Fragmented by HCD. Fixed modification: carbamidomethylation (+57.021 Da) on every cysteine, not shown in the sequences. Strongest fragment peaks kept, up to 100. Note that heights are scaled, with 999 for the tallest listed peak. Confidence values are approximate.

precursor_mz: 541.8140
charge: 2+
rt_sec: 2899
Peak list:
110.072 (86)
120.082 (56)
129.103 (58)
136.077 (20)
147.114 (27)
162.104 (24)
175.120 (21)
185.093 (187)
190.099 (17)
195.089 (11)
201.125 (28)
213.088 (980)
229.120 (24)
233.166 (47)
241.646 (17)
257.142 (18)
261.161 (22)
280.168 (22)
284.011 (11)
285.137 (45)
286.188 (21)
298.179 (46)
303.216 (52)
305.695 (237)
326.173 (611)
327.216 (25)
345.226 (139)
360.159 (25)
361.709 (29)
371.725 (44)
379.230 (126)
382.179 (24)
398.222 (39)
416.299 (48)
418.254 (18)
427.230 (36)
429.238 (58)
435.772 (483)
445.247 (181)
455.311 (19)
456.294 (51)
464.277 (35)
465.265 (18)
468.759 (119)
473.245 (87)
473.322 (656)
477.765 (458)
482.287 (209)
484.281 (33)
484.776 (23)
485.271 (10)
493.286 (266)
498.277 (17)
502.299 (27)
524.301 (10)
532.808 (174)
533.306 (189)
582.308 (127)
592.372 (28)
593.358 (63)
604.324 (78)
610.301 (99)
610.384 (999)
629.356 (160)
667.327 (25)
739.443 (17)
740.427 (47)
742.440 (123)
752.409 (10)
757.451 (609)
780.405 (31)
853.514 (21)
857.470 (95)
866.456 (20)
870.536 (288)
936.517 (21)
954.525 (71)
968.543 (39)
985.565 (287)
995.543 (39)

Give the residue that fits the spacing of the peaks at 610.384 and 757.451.
The gap amounts to 147.067; the matching residue is phenylalanine (F) at residue mass 147.068.

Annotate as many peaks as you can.
147.114 = y1, 303.216 = y2, 416.299 = y3, 473.322 = y4, 610.384 = y5, 305.695 = y5++, 757.451 = y6, 379.230 = y6++, 870.536 = y7, 435.772 = y7++, 985.565 = y8, 493.286 = y8++, 213.088 = b2, 326.173 = b3, 473.245 = b4, 610.301 = b5, 667.327 = b6, 780.405 = b7, 936.517 = b8, 468.759 = b8++, 129.103 = y1-H2O, 286.188 = y2-NH3, 455.311 = y4-H2O, 456.294 = y4-NH3, 593.358 = y5-NH3, 740.427 = y6-NH3, 853.514 = y7-NH3, 968.543 = y8-NH3, 484.281 = y8-H2O++, 484.776 = y8-NH3++, 185.093 = a2, 298.179 = a3, 445.247 = a4, 582.308 = a5, 752.409 = a7, 532.808 = precursor-H2O++, 195.089 = HG internal, 201.125 = DL-CO internal, 229.120 = DL internal, 233.166 = LF-CO internal, 257.142 = FH-CO internal, 261.161 = LF internal, 285.137 = FH internal, 327.216 = GLR internal, 398.222 = LFH internal, 464.277 = HGLR internal, 110.072 = H immonium, 120.082 = F immonium, 533.306 = precursor-H2O++ isotope

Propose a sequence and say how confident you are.
PDLFHGLRK
Probability: 99%

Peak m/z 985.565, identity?
It is y8 at m/z 985.565: the last 8 residues (DLFHGLRK), charge 1+.

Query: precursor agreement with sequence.
The error is +9.4 ppm, given a calculated m/z of 541.8089.